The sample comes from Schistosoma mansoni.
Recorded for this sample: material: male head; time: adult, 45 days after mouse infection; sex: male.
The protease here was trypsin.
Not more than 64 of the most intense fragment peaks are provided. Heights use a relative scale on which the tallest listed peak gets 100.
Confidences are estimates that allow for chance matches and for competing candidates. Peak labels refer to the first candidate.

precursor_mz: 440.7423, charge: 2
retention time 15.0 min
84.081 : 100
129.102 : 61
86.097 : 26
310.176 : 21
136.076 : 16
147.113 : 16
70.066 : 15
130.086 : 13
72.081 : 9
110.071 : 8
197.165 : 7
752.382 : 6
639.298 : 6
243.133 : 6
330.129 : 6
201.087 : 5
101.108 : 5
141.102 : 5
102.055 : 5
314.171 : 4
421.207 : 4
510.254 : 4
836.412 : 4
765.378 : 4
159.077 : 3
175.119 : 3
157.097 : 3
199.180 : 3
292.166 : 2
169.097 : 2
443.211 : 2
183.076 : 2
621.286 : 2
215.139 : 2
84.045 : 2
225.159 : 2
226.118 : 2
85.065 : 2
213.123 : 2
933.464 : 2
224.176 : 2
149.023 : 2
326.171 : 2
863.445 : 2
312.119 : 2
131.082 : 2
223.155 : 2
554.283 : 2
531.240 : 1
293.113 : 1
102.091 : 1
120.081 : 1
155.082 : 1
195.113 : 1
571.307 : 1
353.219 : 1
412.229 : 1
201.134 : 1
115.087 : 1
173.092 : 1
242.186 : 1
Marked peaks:
  84.081 K-NH3 immonium
  129.102 y1-H2O
  86.097 L/I immonium
  310.176 y2
  136.076 Y immonium
  147.113 y1
  130.086 y1-NH3
  752.382 y6
  639.298 y5
  330.129 internal-EAE
  101.108 a1
  102.055 E immonium
  314.171 internal-LEA
  421.207 y3-H2O
  510.254 y4
  292.166 y2-H2O
  443.211 internal-LEAE
  621.286 y5-H2O
  84.045 E-H2O immonium
  225.159 b2-NH3
  213.123 b4-NH3^2+
  224.176 b2-H2O
  312.119 internal-EAE-H2O
  554.283 b5-NH3
  571.307 b5
  353.219 b3-H2O
  242.186 b2
Call: KLEAEYK (high)
Elemental formula: C40H65N9O13
Bonds covered: 5 of 6
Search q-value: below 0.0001
Protein: Dolichyl-diphosphooligosaccharide--protein glycosyltransferase subunit 1 (A0A3Q0KK07)
Position in protein: 489-495
Taxon: Schistosoma mansoni
Order not shown by the fragments: A4-E5